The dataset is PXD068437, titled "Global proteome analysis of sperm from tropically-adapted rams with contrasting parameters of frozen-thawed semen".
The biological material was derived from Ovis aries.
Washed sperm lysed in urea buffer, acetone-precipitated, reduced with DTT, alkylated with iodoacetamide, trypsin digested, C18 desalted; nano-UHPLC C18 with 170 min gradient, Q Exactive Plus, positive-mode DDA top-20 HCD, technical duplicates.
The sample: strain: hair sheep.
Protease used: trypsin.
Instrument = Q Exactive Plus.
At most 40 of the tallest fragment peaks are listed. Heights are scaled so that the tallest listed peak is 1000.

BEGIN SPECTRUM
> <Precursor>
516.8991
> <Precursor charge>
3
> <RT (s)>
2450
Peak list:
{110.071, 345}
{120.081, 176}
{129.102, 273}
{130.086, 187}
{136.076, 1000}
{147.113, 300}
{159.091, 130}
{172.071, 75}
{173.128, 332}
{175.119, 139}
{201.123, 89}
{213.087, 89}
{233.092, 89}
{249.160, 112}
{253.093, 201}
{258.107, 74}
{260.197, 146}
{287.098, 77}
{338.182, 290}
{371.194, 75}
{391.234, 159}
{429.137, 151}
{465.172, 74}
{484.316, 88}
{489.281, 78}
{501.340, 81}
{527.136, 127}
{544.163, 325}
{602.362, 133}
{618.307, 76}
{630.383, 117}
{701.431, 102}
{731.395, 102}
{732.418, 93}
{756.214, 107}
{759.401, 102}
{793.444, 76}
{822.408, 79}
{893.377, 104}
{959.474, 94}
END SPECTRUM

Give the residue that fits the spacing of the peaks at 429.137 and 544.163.
A gap of 115.026 fits aspartate (D), residue mass 115.027.

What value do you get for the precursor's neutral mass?
Using (m/z − 1.00728) × 3, the mass is 1547.675 Da.

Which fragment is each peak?
147.113  y1
260.197  y2
501.340  y4
630.383  y5
793.444  y6
429.137  b3
544.163  b4
129.102  y1-H2O
130.086  y1-NH3
484.316  y4-NH3
213.087  internal DP
253.093  internal HD
258.107  internal EQ
371.194  internal EQL
465.172  internal HDPD
110.071  imm H
136.076  imm Y

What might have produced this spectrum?
C[Carbamidomethyl]MHDPDYEQLLK [99%]